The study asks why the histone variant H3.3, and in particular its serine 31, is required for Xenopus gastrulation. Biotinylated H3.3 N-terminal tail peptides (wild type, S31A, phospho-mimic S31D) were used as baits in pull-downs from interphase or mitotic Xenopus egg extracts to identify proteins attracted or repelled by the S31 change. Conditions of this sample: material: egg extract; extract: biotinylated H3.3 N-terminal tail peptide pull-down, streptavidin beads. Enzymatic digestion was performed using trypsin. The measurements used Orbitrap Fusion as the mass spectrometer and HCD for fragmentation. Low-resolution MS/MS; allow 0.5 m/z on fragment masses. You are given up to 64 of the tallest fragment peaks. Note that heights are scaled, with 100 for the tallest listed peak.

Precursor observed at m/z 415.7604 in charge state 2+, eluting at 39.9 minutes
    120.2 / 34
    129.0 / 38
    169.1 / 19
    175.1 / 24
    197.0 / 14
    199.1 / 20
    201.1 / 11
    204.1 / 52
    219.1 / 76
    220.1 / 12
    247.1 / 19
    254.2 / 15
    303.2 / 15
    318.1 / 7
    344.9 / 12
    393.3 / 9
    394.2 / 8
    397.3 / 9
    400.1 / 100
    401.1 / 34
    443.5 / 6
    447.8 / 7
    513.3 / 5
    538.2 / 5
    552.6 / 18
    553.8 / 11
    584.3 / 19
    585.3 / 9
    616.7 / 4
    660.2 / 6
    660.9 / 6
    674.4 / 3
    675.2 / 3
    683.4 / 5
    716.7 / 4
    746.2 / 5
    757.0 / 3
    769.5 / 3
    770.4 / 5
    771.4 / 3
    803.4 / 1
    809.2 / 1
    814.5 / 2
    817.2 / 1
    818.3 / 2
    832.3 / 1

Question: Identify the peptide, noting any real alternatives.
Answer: FVAIPVGK
Probability: 99%

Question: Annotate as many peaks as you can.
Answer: 400.1: y4, 219.1: a2, 204.1: y2, 129.0: y1-H2O, 401.1: y4 isotope, 584.3: y6, 247.1: b2, 303.2: y3, 201.1: y4 2+, 585.3: y6 isotope, 318.1: b3, 513.3: y5, 683.4: y7